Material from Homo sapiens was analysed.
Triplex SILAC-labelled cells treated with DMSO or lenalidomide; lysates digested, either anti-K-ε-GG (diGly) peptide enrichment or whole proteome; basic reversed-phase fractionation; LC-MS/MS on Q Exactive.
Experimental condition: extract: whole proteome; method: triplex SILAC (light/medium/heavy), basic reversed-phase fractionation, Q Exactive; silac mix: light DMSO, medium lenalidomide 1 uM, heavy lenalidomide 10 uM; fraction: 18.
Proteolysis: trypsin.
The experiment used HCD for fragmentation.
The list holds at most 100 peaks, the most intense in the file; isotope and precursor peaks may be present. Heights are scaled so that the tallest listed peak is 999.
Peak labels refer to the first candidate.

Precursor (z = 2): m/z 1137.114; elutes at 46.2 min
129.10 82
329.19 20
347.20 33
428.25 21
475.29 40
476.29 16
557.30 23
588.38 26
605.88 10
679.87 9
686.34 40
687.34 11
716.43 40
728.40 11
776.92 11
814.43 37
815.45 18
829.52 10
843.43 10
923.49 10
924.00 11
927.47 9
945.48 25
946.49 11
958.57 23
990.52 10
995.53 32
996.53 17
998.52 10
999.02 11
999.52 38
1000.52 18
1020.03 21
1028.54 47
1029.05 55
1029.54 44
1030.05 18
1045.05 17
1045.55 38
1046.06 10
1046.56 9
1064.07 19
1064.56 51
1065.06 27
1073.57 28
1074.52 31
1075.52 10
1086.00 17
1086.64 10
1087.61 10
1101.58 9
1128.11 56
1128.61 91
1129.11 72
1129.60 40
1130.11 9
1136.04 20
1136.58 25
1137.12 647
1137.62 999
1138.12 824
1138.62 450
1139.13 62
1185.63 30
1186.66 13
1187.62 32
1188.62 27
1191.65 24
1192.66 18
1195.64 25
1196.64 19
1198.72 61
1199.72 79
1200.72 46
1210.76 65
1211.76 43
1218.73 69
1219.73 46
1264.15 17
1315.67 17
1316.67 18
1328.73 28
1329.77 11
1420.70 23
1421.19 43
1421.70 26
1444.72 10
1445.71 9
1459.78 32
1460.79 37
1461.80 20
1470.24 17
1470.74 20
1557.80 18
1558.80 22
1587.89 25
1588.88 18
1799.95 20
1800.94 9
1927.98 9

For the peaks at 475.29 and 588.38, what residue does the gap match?
A gap of 113.09 fits leucine or isoleucine (L/I), residue mass 113.08.

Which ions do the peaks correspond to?
129.10: y(1)-H2O
329.19: y(3)-H2O
347.20: y(3)
428.25: b(4)
475.29: y(4)
476.29: y(4) isotope
557.30: b(5)
588.38: y(5)
686.34: b(6)
687.34: b(6) isotope
716.43: y(6)
814.43: b(7)
829.52: y(7)
843.43: b(14)^2+
923.49: y(15)^2+
924.00: y(15)^2+ isotope
927.47: b(8)-H2O
945.48: b(8)
946.49: b(8) isotope
958.57: y(8)
1020.03: b(17)-NH3^2+
1028.54: b(17)^2+
1029.05: b(17)^2+ isotope
1045.05: y(17)^2+
1045.55: y(17)^2+ isotope
1046.06: y(17)^2+ 2nd isotope
1046.56: y(17)^2+ 3rd isotope
1064.07: b(18)^2+
1074.52: b(9)
1075.52: b(9) isotope
1086.64: y(9)
1101.58: y(18)^2+
1128.11: precursor-H2O^2+
1128.61: precursor-NH3^2+
1129.11: precursor-NH3^2+ isotope
1137.12: precursor^2+
1137.62: precursor^2+ isotope
1138.12: precursor^2+ 2nd isotope
1138.62: precursor^2+ 3rd isotope
1187.62: b(10)
1188.62: b(10) isotope
1199.72: y(10)
1200.72: y(10) isotope
1315.67: b(11)
1316.67: b(11) isotope
1328.73: y(11)
1444.72: b(12)
1445.71: b(12) isotope
1459.78: y(12)
1460.79: y(12) isotope
1461.80: y(12) 2nd isotope
1557.80: b(13)
1558.80: b(13) isotope
1587.89: y(13)
1588.88: y(13) isotope

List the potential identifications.
ALKDEEKMELQEIQLKEAK 0.99

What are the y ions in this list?
y3, y4, y5, y6, y7, y8, y9, y10, y11, y12, y13, y15, y17 and y18.